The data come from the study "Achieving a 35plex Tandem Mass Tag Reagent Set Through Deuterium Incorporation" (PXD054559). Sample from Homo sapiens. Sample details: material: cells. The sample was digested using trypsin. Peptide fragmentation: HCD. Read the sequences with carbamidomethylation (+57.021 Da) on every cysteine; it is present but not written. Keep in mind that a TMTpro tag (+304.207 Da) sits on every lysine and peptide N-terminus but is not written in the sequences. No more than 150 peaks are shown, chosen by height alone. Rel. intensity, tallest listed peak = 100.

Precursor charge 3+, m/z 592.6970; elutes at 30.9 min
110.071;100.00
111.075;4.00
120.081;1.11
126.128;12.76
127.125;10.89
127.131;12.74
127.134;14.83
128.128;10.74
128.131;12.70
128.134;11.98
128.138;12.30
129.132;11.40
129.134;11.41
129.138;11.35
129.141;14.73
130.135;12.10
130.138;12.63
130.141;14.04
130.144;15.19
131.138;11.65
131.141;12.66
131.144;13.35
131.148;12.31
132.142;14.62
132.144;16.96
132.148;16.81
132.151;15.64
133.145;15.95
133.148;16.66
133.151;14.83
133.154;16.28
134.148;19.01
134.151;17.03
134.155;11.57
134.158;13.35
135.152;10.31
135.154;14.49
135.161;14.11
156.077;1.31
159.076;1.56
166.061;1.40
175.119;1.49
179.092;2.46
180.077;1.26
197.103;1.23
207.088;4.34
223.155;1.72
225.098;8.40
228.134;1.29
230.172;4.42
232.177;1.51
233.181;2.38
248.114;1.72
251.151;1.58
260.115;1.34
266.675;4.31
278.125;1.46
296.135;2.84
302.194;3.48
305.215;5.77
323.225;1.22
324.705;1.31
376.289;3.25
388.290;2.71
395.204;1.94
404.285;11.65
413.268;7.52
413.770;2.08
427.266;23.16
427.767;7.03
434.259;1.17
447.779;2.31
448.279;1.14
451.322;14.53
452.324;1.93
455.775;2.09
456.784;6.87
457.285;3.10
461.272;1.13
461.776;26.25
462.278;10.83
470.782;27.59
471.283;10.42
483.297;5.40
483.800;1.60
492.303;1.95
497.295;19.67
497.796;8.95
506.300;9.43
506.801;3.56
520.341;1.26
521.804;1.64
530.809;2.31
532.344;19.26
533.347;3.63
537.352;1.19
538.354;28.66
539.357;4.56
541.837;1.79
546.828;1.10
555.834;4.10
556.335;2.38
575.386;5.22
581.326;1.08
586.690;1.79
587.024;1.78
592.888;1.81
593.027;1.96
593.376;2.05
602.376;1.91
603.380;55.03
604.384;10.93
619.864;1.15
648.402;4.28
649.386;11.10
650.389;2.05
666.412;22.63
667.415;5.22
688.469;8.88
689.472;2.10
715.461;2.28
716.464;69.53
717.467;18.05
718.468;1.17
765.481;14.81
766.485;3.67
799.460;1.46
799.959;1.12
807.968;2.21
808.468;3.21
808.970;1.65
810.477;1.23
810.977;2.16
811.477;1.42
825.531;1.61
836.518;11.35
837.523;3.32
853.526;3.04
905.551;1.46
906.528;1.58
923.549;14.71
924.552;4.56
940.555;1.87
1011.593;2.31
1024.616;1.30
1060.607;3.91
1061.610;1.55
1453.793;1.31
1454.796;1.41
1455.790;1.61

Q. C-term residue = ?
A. K = lysine.

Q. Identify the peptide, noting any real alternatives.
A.
1. VQALHSAVQSK (strong, 90%)

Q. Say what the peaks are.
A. imm. H at 110.071 | imm. H isotope at 111.075 | reporter ion at 126.128 | reporter ion at 127.125 | reporter ion at 127.131 | reporter ion at 127.134 | reporter ion at 128.128 | reporter ion at 128.131 | reporter ion at 128.134 | reporter ion at 128.138 | reporter ion at 129.132 | reporter ion at 129.134 | reporter ion at 129.138 | reporter ion at 129.141 | reporter ion at 130.135 | reporter ion at 130.138 | reporter ion at 130.141 | reporter ion at 130.144 | reporter ion at 131.138 | reporter ion at 131.141 | reporter ion at 131.144 | reporter ion at 131.148 | reporter ion at 132.142 | reporter ion at 132.144 | reporter ion at 132.148 | reporter ion at 132.151 | reporter ion at 133.145 | reporter ion at 133.148 | reporter ion at 133.151 | reporter ion at 133.154 | reporter ion at 134.148 | reporter ion at 134.151 | reporter ion at 134.155 | reporter ion at 134.158 | reporter ion at 135.152 | reporter ion at 135.154 | reporter ion at 135.161 | internal-SA at 159.076 | internal-HS-CO at 197.103 | internal-HS-H2O at 207.088 | internal-LH-CO at 223.155 | internal-HS at 225.098 | internal-VQ at 228.134 | internal-LH at 251.151 | internal-HSA-H2O at 278.125 | internal-HSA at 296.135 | tag ion at 305.215 | y3-H2O++ at 324.705 | a1+ at 376.289 | internal-HSAV at 395.204 | b1+ at 404.285 | b5++ at 427.266 | b5++ isotope at 427.767 | y1+ at 451.322 | y1+ isotope at 452.324 | b6-H2O++ at 461.776 | b6-H2O++ isotope at 462.278 | b6++ at 470.782 | b6++ isotope at 471.283 | b7-H2O++ at 497.295 | b7-H2O++ isotope at 497.796 | b7++ at 506.300 | b7++ isotope at 506.801 | y2-H2O+ at 520.341 | y7-H2O++ at 521.804 | y7++ at 530.809 | b2+ at 532.344 | b2+ isotope at 533.347 | y2+ at 538.354 | y2+ isotope at 539.357 | b8-H2O++ at 546.828 | b8++ at 555.834 | b8++ isotope at 556.335 | a3+ at 575.386 | p-H2O+++ at 586.690 | p-H2O+++ isotope at 587.024 | b3+ at 603.380 | b3+ isotope at 604.384 | b9++ at 619.864 | y3-H2O+ at 648.402 | y3-NH3+ at 649.386 | y3-NH3+ isotope at 650.389 | y3+ at 666.412 | y3+ isotope at 667.415 | a4+ at 688.469 | a4+ isotope at 689.472 | b4+ at 716.464 | b4+ isotope at 717.467 | b4+ 2nd isotope at 718.468 | y4+ at 765.481 | y4+ isotope at 766.485 | a5+ at 825.531 | y5+ at 836.518 | y5+ isotope at 837.523 | b5+ at 853.526 | y6-NH3+ at 906.528 | y6+ at 923.549 | y6+ isotope at 924.552 | b6+ at 940.555 | b7+ at 1011.593 | y7+ at 1060.607 | y7+ isotope at 1061.610

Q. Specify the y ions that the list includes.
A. y1, y2, y3, y4, y5, y6 and y7.

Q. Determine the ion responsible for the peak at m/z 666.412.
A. m/z: 666.412 | Ion: y3+ | Description: the last 3 residues (QSK), charge 1+

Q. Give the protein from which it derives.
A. Calpain-7 (CAPN7, Q9Y6W3), residues 64 to 74.

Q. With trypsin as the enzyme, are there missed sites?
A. None.